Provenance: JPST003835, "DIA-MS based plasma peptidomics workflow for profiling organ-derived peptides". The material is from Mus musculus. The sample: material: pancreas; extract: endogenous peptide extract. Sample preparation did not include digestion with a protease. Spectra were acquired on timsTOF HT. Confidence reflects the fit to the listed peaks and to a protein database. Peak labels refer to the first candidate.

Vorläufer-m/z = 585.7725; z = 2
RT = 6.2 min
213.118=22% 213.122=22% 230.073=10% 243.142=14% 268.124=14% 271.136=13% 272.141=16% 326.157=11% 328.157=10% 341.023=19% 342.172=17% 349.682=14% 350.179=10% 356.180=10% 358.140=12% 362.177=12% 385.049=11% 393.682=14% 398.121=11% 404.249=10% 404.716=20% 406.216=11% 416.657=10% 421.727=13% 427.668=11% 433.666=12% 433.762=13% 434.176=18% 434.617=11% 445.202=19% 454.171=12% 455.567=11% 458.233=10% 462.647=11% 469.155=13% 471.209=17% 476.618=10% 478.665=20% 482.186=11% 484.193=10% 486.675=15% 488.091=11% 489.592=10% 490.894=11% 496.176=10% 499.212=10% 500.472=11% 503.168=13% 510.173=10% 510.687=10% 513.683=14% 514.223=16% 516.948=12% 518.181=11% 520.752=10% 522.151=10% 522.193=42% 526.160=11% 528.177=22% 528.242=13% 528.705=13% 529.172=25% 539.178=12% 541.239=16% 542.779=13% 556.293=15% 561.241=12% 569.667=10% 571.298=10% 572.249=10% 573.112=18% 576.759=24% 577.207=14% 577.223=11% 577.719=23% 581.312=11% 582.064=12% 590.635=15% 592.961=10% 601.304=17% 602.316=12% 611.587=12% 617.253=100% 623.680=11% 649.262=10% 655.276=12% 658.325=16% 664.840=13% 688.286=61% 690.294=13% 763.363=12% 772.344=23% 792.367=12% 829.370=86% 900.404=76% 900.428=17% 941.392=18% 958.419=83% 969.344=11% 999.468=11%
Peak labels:
y2: 213.122
a3: 243.142
b3: 271.136
b4: 342.172
int DSKN: 445.202
b6: 514.223
b11^2+: 528.242
parent-H2O^2+: 576.759
y7: 772.344
y8: 829.370
y9: 900.404
b10-NH3: 941.392
b10: 958.419
y10: 999.468
Candidates:
1) GNVAGDSKNDPP | confident, 99%
Error: -0.7 ppm | Share of listed intensity explained: 26% | Bond coverage: 7 of 11 | Source protein: Elongation factor 1-alpha 1 (Eef1a1, P10126) | Neutral mass: 1169.530 Da | Order taken from the database: G1-N2, S7-D10